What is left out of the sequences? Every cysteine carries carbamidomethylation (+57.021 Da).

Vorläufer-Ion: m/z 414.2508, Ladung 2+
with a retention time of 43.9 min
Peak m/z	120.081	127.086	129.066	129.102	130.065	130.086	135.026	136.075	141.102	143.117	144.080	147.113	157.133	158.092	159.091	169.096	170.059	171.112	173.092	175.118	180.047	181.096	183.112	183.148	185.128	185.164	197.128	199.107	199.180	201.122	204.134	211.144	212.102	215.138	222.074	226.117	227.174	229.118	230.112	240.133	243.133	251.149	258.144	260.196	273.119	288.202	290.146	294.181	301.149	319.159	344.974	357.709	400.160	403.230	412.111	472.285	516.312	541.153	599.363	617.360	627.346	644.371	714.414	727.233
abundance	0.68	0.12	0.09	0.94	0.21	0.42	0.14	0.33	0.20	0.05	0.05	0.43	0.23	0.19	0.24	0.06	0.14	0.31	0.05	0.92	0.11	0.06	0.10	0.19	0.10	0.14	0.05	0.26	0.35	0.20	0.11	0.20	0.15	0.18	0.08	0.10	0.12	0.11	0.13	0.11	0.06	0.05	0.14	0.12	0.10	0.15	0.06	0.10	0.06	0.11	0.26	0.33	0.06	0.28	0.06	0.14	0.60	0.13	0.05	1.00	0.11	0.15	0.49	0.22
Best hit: IPTLIDR, 0.99
PTMs: none | Formula: C37H66N10O11 | Precursor mass error: -5.1 ppm | Intensity explained: 33% | Backbone bonds with an ion: 6 of 6 | Source protein: KAT8 regulatory NSL complex subunit 3 (Kansl3, A2RSY1) | Taxon: Mus musculus | Neutral mass: 826.487 Da
Ions assigned:
y1-NH3+: 158.092
y1+: 175.118
a2+: 183.148
b2+: 211.144
y2-NH3+: 273.119
y2+: 290.146
b3-H2O+: 294.181
y6++: 357.709
y3+: 403.230
y4+: 516.312
y5+: 617.360
y6+: 714.414

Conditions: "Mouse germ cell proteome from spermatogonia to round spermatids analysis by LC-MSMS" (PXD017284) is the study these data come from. The sample material stems from Mus musculus. Conditions of this sample: material: male germ cells; fraction: fraction 3. Digested with trypsin. Spectra were recorded on Q Exactive HF using HCD fragmentation.